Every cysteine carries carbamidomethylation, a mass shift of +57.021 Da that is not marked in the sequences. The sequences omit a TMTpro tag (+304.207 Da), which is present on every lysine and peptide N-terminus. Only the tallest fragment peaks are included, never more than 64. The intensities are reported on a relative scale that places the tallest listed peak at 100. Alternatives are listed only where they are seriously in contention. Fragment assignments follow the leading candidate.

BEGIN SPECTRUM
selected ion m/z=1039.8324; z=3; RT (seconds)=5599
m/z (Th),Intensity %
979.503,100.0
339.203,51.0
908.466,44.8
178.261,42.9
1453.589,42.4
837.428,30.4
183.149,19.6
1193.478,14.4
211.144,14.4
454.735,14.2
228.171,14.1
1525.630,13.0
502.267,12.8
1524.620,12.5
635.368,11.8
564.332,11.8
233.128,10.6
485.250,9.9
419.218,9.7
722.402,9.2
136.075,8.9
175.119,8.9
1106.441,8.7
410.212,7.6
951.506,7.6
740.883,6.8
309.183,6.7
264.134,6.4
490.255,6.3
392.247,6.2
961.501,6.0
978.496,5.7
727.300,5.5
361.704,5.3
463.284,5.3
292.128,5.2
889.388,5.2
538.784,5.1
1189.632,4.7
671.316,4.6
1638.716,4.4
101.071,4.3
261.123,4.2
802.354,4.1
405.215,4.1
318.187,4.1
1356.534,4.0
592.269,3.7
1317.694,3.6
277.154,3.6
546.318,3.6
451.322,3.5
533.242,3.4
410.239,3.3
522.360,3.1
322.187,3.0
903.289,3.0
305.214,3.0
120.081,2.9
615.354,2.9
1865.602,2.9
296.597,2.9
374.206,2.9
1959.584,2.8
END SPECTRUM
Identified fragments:
- y1 +R, 175.12
- y2 +F, 322.19
- y3 +Y, 485.25
- y5 +GE, 671.32
- y6 +M, 802.35
- y7 +S, 889.39
- y9 +GC, 1106.44
- y10 +S, 1193.48
- y11 +Y, 1356.53
- y12 +P, 1453.59
- y12 2+, 727.30
- y13 +A, 1524.62
- b1 +S, 392.25
- b2 +A, 463.28
- b3 +T, 564.33
- b4 +A, 635.37
- b5 +S, 722.40
- b6 +D, 837.43
- b7 +A, 908.47
- b8 +A, 979.50
- b10 +PL, 1189.63
- b11 +Q, 1317.69
- b3-H2O, 546.32
- b8-H2O, 961.50
- a8, 951.51
- PL-CO internal, 183.15
- PL internal, 211.14
- PY-CO internal, 233.13
- PY internal, 261.12
- QY-CO internal, 264.13
- YL internal, 277.15
- QY internal, 292.13
- PLQ internal, 339.20
- LQY internal, 405.22
- APLQ internal, 410.24
- PLQY internal, 502.27
- PLQYL internal, 615.35
- Q immonium, 101.07
- F immonium, 120.08
- Y immonium, 136.08
- intact tag, 305.21
- y13 isotope, 1525.63
Best candidate: SATASDAAPLQYLAPYSGCSMGEYFR
Probability: 99%
Also possible: none close
Formula: C131[13C]7H206N32[15N]2O44S2; Monoisotopic mass: 3116.4544 Da; Precursor error: +6.7 ppm; Share of listed intensity explained: 77%; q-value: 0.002; Taxon: Mus musculus; Neutral mass: 3116.475 Da; Peptide ends: one end was not made by the enzyme; Order not fixed by the main ion series: P9-L10, Y12-L13, G18-C19, G22-E23

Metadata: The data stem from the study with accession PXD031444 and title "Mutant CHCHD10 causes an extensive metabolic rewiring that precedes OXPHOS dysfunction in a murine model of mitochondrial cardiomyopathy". Organism(s): Mus musculus. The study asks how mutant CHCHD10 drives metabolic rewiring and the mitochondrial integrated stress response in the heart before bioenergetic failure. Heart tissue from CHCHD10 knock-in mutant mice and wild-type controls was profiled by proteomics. Sample conditions: material: heart. Digestion was done with trypsin. Recorded with HCD fragmentation (instrument: Orbitrap Fusion Lumos).